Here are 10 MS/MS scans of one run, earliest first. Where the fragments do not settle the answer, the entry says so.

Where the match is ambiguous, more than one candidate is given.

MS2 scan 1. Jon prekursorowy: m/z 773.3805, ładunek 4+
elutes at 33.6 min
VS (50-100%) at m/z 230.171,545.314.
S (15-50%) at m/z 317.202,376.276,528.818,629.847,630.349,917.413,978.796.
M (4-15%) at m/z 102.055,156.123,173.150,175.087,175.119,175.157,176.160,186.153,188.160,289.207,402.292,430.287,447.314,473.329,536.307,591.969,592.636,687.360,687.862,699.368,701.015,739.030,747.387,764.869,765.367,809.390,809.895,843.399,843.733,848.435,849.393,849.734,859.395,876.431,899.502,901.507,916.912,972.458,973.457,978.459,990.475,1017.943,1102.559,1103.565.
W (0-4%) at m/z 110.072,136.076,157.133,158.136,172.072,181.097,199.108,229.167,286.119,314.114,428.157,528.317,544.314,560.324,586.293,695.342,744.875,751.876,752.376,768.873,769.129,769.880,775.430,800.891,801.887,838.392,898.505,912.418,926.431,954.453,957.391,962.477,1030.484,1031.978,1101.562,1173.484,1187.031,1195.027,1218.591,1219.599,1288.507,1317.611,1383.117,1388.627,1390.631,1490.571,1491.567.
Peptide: [+229.1629]-SLDW[+15.9949]ENPTEREDDSDK[+229.1629]YC[+57.0215]K[+229.1629] - probable, 90%
Theoretical neutral mass: 3089.4856 Da | From protein: Glycogen debranching enzyme (Agl, F8VPN4) | Neutral mass: 3089.493 Da
Fragment assignments:
102.06	imm. E
136.08	imm. Y
181.10	internal-PT-H2O
199.11	internal-PT
230.17	intact tag
289.21	a1
317.20	b1
376.28	y1
402.29	a2
430.29	b2
528.82	y4^2
536.31	y2
545.31	b3
560.32	internal-SDK[+229.1629]
591.97	y10^3
629.85	y6^2
630.35	y6^2 M+1
687.36	y7^2
687.86	y7^2 M+1
699.37	y3
701.02	y13^3
739.03	y14^3
744.88	y8^2
747.39	b4
768.87	prec-H2O^4
769.13	prec-NH3^4
800.89	y9-NH3^2
801.89	b11^2
809.39	y9^2
809.90	y9^2 M+1
848.44	a5
859.40	b12^2
876.43	b5
916.91	b13^2
917.41	b13^2 M+1
962.48	a6
972.46	b6-H2O
973.46	b6-NH3
990.48	b6
1017.94	b15^2
1317.61	b9

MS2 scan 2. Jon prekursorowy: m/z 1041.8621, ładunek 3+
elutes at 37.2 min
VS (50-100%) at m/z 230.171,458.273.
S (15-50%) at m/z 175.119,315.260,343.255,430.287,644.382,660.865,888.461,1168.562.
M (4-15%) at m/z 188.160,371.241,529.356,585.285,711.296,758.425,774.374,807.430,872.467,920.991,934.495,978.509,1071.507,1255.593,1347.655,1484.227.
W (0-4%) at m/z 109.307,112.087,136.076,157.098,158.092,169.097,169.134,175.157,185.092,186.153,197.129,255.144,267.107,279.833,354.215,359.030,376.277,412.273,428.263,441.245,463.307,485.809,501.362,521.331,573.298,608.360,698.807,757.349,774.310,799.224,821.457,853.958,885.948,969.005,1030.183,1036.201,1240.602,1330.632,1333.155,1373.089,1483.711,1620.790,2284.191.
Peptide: [+229.1629]-LSVDNNTSATDYK[+229.1629]SPPAENSDSPVR at M+1 - confident, 99%
Theoretical neutral mass: 3121.5569 Da | From protein: Supervillin (Svil, Q8K4L3) | Neutral mass: 3122.564 Da (M+1 peak)
Fragment assignments:
112.09	imm. R-NH3
136.08	imm. Y
157.10	internal-SP-CO
158.09	y1-NH3
169.10	internal-PA
169.13	internal-PV-CO
175.12	y1
185.09	internal-SP
197.13	internal-PV
230.17	intact tag
315.26	a1
343.26	b1
354.22	y3-NH3
371.24	y3
412.27	b2-H2O
430.29	b2
441.25	y4-NH3
458.27	y4
501.36	a3
521.33	internal-YK[+229.1629]
529.36	b3
573.30	y5
608.36	internal-YK[+229.1629]S
644.38	b4
757.35	y7-NH3
758.43	b5
774.37	y7
872.47	b6
888.46	y14^2
934.50	b13^2
969.01	b14-H2O^2
1071.51	y10
1168.56	y11
1255.59	y12
1330.63	b11-NH3
1333.16	b21^2
1347.66	b11

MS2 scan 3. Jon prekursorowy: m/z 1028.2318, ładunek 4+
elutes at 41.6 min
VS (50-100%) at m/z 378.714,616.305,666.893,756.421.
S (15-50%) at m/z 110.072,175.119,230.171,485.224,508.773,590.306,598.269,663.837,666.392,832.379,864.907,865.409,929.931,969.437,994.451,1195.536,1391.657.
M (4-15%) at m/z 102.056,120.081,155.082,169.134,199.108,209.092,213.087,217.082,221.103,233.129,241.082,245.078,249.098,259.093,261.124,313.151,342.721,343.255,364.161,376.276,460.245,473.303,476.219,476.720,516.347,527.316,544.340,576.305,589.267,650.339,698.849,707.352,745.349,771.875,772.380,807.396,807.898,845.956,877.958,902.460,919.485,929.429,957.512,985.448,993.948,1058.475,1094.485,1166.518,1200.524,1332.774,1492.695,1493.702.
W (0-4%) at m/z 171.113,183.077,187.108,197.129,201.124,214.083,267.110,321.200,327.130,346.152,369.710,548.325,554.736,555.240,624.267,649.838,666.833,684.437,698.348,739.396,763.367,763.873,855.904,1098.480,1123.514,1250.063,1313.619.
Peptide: [+229.1629]-RSAPDYPYFSEADEEEAGSSVVTPVPEHSEPSQER at M+2 - confident, 99%
Theoretical neutral mass: 4106.8820 Da | From protein: Cardiomyopathy-associated protein 5 (Cmya5, E9QLJ0) | Neutral mass: 4108.898 Da (M+2 peak)
Fragment assignments:
102.06	imm. E
110.07	imm. H
120.08	imm. F
169.13	internal-PV-CO
171.11	internal-TP-CO
175.12	y1
187.11	internal-SV
197.13	internal-PV
199.11	internal-TP
201.12	internal-VT
213.09	internal-PD
217.08	internal-SE
230.17	intact tag
233.13	internal-YP-CO
241.08	internal-EE-H2O
245.08	internal-DE
249.10	internal-EH-H2O
259.09	internal-EE
261.12	internal-YP
267.11	internal-EH
313.15	internal-PSQ
321.20	b4^2
346.15	internal-PEH-H2O
364.16	internal-PEH
369.71	b5-H2O^2
378.71	b5^2
460.25	b6^2
473.30	b2
476.22	y8-H2O^2
476.72	y8-H2O^2 M+1
485.22	y8^2
508.77	b7^2
516.35	a3
527.32	b3-NH3
544.34	b3
589.27	y10-H2O^2
590.31	b8^2
598.27	y10^2
616.31	y5
624.27	internal-PYFSE
663.84	b9^2
698.35	b10-H2O^2
698.85	b10-H2O^2 M+1
707.35	b10^2
739.40	b5-NH3
745.35	y6
756.42	b5
763.37	b11-NH3^2
763.87	b11-NH3^2 M+1
771.88	b11^2
772.38	b11^2 M+1
807.40	b12^2
807.90	b12^2 M+1
832.38	y7
855.90	b13-H2O^2
864.91	b13^2
865.41	b13^2 M+1
902.46	b6-NH3
919.49	b6
929.43	b14^2
929.93	b14^2 M+1
969.44	y8
993.95	b15^2
994.45	b15^2 M+1
1058.48	b16^2
1098.48	y9
1195.54	y10
1200.52	b20-H2O^2
1250.06	b21-H2O^2
1391.66	y12
1492.70	y13
1493.70	y13 M+1

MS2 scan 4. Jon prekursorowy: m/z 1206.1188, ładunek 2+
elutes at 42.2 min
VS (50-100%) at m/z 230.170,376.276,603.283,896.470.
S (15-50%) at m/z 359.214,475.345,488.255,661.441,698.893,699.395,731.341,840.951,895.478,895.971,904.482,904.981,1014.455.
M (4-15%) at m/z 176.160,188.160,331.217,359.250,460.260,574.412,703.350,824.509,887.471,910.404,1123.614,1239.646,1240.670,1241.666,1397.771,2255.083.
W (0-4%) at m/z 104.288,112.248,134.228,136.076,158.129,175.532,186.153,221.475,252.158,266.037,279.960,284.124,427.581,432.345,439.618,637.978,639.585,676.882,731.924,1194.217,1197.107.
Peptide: [+229.1629]-EEDQPADRWTEYSVVK[+229.1629] at M+1 - confident, 99%
Theoretical neutral mass: 2409.2218 Da | From protein: Titin (Ttn, A2ASS6) | Neutral mass: 2410.223 Da (M+1 peak)
Fragment assignments:
136.08	imm. Y
230.17	intact tag
284.12	internal-PAD
331.22	a1
359.21	b1
359.25	y1-NH3
376.28	y1
460.26	a2
475.35	y2
488.26	b2
574.41	y3
603.28	b3
661.44	y4
698.89	y9^2
699.40	y9^2 M+1
703.35	a4
731.34	b4
824.51	y5
895.48	y13-H2O^2
895.97	y13-NH3^2
896.47	y13-NH3^2 M+1
904.48	y13^2
904.98	y13^2 M+1
910.40	b13-NH3^2
1014.46	b7
1197.11	prec-NH3^2
1240.67	y8
1241.67	y8 M+1

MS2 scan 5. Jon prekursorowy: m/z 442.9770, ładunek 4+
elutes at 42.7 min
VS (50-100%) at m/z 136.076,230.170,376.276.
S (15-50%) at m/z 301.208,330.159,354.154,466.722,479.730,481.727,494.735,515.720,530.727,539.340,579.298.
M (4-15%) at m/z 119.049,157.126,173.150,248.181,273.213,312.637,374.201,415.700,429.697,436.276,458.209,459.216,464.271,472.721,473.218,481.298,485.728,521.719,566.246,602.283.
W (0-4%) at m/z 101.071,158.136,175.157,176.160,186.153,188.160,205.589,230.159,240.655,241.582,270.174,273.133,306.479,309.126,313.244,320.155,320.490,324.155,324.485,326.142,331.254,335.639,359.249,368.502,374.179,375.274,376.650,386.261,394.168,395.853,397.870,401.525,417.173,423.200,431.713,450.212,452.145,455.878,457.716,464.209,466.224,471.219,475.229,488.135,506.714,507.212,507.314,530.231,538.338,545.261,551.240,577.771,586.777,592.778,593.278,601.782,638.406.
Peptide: [+229.1629]-AYDLQSDAVYK[+229.1629], carrying a calcium ion in place of two protons (+37.947 Da) at an undetermined site - probable, 90%
From protein: Nebulin (Neb, A0A571BF58) | Neutral mass: 1767.879 Da
Fragment assignments:
101.07	imm. Q
136.08	imm. Y
230.17	intact tag
270.17	y2^2
273.21	a1
301.21	b1
359.25	y1-NH3
376.28	y1
423.20	y5-NH3^2
431.71	y5^2
436.28	a2
464.27	b2
466.22	y6-H2O^2
475.23	y6^2
539.34	y2
579.30	b3
638.41	y3

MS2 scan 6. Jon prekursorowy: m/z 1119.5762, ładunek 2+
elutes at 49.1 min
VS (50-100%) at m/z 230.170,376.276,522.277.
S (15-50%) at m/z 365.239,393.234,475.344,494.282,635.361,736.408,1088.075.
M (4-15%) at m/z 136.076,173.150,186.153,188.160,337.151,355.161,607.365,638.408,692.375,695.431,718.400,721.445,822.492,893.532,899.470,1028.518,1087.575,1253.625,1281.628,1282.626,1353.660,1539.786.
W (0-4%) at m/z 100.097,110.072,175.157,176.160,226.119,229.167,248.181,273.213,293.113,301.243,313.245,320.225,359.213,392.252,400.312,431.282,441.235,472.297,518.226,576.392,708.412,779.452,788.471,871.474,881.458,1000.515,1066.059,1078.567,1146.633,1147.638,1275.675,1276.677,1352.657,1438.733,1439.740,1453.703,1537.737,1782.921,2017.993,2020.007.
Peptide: [+229.1629]-YEITYED[-18.0106]GVATM[+15.9949]YVK[+229.1629] - probable, 85%
Theoretical neutral mass: 2237.1332 Da | From protein: Titin (Ttn, A2ASS6) | Neutral mass: 2237.138 Da
Fragment assignments:
136.08	imm. Y
230.17	intact tag
293.11	internal-YE
365.24	a1
376.28	y1
393.23	b1
475.34	y2
494.28	a2
522.28	b2
607.37	a3
635.36	b3
638.41	y3
708.41	a4
718.40	b4-H2O
721.45	y4-CH4SO
736.41	b4
822.49	y5-CH4SO
871.47	a5
881.46	b5-H2O
893.53	y6-CH4SO
899.47	b5
1000.52	a6
1028.52	b6
1087.58	prec-CH4SO^2
1088.08	prec-CH4SO^2 M+1
1146.63	y9-CH4SO
1147.64	y9-CH4SO M+1
1253.63	a9
1275.68	y10-CH4SO
1276.68	y10-CH4SO M+1
1281.63	b9
1282.63	b9 M+1
1352.66	b10
1353.66	b10 M+1
1438.73	y11-CH4SO
1439.74	y11-CH4SO M+1
1453.70	b11
1539.79	y12-CH4SO

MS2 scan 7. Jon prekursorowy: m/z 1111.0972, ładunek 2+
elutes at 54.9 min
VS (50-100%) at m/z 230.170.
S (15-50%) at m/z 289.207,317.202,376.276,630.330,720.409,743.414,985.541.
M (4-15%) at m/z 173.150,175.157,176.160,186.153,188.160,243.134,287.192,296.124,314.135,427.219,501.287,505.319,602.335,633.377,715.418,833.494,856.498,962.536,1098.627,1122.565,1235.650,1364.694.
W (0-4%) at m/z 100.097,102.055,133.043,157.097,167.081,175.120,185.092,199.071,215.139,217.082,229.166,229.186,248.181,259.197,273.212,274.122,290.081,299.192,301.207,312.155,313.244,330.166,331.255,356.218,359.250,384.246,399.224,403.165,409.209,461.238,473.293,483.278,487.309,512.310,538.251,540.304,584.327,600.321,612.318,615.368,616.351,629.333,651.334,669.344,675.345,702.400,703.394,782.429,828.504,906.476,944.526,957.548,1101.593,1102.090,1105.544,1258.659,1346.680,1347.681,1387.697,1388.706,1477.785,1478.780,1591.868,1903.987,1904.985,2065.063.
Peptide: [+229.1629]-SPSELLEIC[+57.0215]ELSQEK[+229.1629] at M+1 - confident, 99%
Theoretical neutral mass: 2219.1761 Da | From protein: N-lysine methyltransferase SMYD2 (Smyd2, Q8R5A0) | Neutral mass: 2220.180 Da (M+1 peak)
Fragment assignments:
102.06	imm. E
133.04	imm. C(cam)
157.10	internal-PS-CO
167.08	internal-PS-H2O
185.09	internal-PS
199.07	internal-SE-H2O
215.14	internal-EL-CO
217.08	internal-SE
230.17	intact tag
243.13	internal-EL
274.12	internal-IC[+57.0215]
289.21	a1
290.08	internal-C[+57.0215]E
296.12	internal-PSE-H2O
312.16	internal-SEL-H2O
314.14	internal-PSE
317.20	b1
330.17	internal-SEL
356.22	internal-ELL
359.25	y1-NH3
376.28	y1
403.17	internal-EIC[+57.0215]
427.22	internal-PSEL
473.29	a3
483.28	b3-H2O
487.31	y2-H2O
501.29	b3
505.32	y2
540.30	internal-PSELL
602.34	a4
612.32	b4-H2O
615.37	y3-H2O
616.35	y3-NH3
630.33	b4
633.38	y3
669.34	internal-PSELLE
702.40	y4-H2O
715.42	a5
720.41	y4
743.41	b5
828.50	a6
833.49	y5
856.50	b6
944.53	y6-H2O
957.55	a7
962.54	y6
985.54	b7
1098.63	b8
1101.59	prec-H2O^2
1102.09	prec-NH3^2
1105.54	y7-NH3
1122.57	y7
1235.65	y8
1258.66	b9
1346.68	y9-H2O
1347.68	y9-H2O M+1
1364.69	y9
1387.70	b10
1388.71	b10 M+1
1477.79	y10
1478.78	y10 M+1
1903.99	y14
1904.99	y14 M+1

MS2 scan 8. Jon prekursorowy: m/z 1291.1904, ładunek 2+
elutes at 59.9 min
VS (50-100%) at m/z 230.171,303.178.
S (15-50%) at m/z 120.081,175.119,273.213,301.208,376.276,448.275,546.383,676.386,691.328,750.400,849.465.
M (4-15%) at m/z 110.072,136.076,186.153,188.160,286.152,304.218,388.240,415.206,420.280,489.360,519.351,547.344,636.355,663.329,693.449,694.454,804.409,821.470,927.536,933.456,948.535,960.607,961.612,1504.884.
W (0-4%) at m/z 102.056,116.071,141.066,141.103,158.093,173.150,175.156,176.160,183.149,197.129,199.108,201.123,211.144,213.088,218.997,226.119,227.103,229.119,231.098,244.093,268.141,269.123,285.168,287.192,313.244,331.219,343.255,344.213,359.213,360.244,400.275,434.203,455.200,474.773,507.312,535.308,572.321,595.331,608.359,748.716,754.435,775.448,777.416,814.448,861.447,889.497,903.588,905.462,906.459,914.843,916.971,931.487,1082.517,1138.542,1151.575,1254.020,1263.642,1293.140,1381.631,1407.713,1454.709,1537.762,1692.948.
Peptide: [+229.1629]-GW[+31.9898]GELEFGAGDLQGPLFGLK[+229.1629] - probable, 85%
Theoretical neutral mass: 2580.3630 Da | From protein: DnaJ homolog subfamily C member 11 (Dnajc11, Q5U458) | Neutral mass: 2580.366 Da
Fragment assignments:
102.06	imm. E
120.08	imm. F
230.17	intact tag
287.19	b1
376.28	y1
489.36	y2
546.38	y3
663.33	a4
691.33	b4
693.45	y4
804.41	b5
889.50	y15^2
903.59	y6
905.46	a6
933.46	b6
960.61	y7

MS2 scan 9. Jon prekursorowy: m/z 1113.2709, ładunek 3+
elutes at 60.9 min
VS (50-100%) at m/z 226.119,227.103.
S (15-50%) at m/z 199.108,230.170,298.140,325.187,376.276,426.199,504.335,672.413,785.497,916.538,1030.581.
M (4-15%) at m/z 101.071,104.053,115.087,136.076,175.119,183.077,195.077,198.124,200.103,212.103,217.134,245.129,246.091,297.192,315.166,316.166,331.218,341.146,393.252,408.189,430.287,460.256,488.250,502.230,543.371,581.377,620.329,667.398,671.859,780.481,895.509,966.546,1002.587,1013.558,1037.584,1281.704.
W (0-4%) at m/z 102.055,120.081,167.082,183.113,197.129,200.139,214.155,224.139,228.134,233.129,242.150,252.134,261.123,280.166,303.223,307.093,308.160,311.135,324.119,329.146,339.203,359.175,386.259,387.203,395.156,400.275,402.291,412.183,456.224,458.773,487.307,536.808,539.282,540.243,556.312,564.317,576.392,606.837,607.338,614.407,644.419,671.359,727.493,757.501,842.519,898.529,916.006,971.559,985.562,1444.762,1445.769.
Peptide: [+229.1629]-TVLELMNPEAQLPQVYPFAADLYQK[+229.1629] at M+1 - probable, 95%
Theoretical neutral mass: 3335.7881 Da | From protein: Ras GTPase-activating-like protein IQGAP1 (Iqgap1, Q9JKF1) | Neutral mass: 3336.791 Da (M+1 peak)
Fragment assignments:
101.07	imm. Q
102.06	imm. E
104.05	imm. M
120.08	imm. F
136.08	imm. Y
230.17	intact tag
298.14	internal-PEA
303.22	a1
311.14	internal-EAQ-H2O
316.17	internal-PFA
325.19	internal-PQV
329.15	internal-EAQ
331.22	b1
339.20	internal-QLP
341.15	internal-NPE
359.18	internal-LMN
376.28	y1
387.20	internal-PFAA
402.29	a2
408.19	internal-YPF
412.18	internal-NPEA
426.20	internal-PEAQ
430.29	b2
487.31	y2-NH3
488.25	internal-PQVY
502.23	internal-PFAAD
504.34	y2
539.28	internal-PEAQL
543.37	b3
644.42	a4
667.40	y3
672.41	b4
757.50	a5
780.48	y4
785.50	b5
895.51	y5
898.53	b6-H2O
916.54	b6
966.55	y6
1002.59	a7
1013.56	b7-NH3
1030.58	b7
1037.58	y7
1281.70	y9
1444.76	y10
1445.77	y10 M+1

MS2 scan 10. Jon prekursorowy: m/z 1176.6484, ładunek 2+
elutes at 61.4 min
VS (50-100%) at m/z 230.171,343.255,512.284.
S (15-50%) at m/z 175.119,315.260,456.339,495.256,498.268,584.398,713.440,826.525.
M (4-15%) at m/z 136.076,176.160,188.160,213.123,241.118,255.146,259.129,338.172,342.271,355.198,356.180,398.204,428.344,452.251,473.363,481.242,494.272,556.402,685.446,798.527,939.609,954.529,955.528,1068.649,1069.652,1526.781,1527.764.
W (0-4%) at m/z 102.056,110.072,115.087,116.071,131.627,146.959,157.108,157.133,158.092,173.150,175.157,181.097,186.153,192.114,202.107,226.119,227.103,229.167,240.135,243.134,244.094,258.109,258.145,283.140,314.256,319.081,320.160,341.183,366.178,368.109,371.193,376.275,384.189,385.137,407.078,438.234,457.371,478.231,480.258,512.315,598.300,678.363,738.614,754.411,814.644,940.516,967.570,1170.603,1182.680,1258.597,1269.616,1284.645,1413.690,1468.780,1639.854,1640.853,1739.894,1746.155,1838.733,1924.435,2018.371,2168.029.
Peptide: [+229.1629]-LLQEILENSESLLEPPE[+14.0157]R - likely, 70% or [+229.1629]-LLQEILENSESLLE[+14.0157]PPER - unlikely, 15%
The doubt is over which residue is modified.
From protein: Junctophilin-2 (Jph2, Q9ET78) | Neutral mass: 2351.282 Da
Fragment assignments (top candidate):
102.06	imm. E
157.11	y1-H2O
158.09	y1-NH3
175.12	y1
213.12	internal-PE[+14.0157]-CO
227.10	internal-EP
230.17	intact tag
241.12	internal-PE[+14.0157]
243.13	internal-EI
244.09	internal-EN
258.11	internal-QE
315.26	a1
320.16	internal-PPE[+14.0157]-H2O
338.17	internal-PPE[+14.0157]
343.26	b1
371.19	internal-LQE
398.20	y3-NH3
428.34	a2
456.34	b2
494.27	y4-H2O
495.26	y4-NH3
512.28	y4
556.40	a3
584.40	b3
685.45	a4
713.44	b4
754.41	y6
798.53	a5
826.53	b5
939.61	b6
954.53	y8
955.53	y8 M+1
1068.65	b7
1069.65	b7 M+1
1170.60	y10
1284.65	y11
1413.69	y12
1468.78	b11-NH3
1526.78	y13
1639.85	y14
1640.85	y14 M+1

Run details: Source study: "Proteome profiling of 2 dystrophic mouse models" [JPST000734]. Source organism: Mus musculus. Recorded for this sample: strain: C57BL/6 background; material: tibialis anterior muscle; health: mixed: healthy and Duchenne muscular dystrophy models; multiplexed genotypes: wild type, mdx, mdx52 (3 mice each); fraction: IEF fraction 26. The digesting enzyme was trypsin. Spectra were recorded on Q Exactive using HCD fragmentation.